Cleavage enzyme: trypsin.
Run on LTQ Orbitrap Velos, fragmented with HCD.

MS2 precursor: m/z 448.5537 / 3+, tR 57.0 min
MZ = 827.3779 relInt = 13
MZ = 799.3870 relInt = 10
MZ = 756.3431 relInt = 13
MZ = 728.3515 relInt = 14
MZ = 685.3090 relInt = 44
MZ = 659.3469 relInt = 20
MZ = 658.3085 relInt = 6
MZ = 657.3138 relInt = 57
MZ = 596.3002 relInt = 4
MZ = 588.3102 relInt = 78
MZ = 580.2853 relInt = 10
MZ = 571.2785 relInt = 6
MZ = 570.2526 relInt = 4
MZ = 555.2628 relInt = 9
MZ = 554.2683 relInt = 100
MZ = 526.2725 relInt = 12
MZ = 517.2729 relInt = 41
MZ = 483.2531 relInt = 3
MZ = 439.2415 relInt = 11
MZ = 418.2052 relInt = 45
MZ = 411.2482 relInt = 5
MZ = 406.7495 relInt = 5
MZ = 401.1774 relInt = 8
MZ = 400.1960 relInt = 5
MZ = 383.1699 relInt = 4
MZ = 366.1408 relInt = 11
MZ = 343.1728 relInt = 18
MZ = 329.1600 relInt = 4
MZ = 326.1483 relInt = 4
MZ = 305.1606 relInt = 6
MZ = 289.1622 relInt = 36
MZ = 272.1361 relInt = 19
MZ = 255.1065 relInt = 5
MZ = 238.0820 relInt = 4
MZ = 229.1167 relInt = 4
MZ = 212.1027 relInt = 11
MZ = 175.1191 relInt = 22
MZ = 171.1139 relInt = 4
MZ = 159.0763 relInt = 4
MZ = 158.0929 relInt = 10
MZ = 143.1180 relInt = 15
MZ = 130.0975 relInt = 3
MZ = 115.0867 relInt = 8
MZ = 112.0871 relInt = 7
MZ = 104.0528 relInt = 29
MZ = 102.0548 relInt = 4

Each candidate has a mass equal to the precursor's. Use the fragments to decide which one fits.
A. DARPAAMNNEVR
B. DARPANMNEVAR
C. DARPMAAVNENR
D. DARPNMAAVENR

Candidate D.

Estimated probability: 99%
Ion assignments: 102.0548 immonium E; 104.0528 immonium M; 112.0871 immonium R-NH3; 143.1180 internal-AV-CO; 158.0929 y1-NH3; 159.0763 a2; 171.1139 internal-AV; 175.1191 y1; 212.1027 b4-NH3++; 229.1167 internal-VE; 272.1361 y2-NH3; 289.1622 y2; 326.1483 b3-NH3; 343.1728 b3; 400.1960 y3-H2O; 401.1774 y3-NH3; 418.2052 y3; 439.2415 internal-ARPN; 517.2729 y4; 526.2725 a5; 554.2683 b5; 571.2785 y5-NH3; 588.3102 y5; 657.3138 a6; 659.3469 y6; 685.3090 b6; 728.3515 a7; 756.3431 b7; 799.3870 a8; 827.3779 b8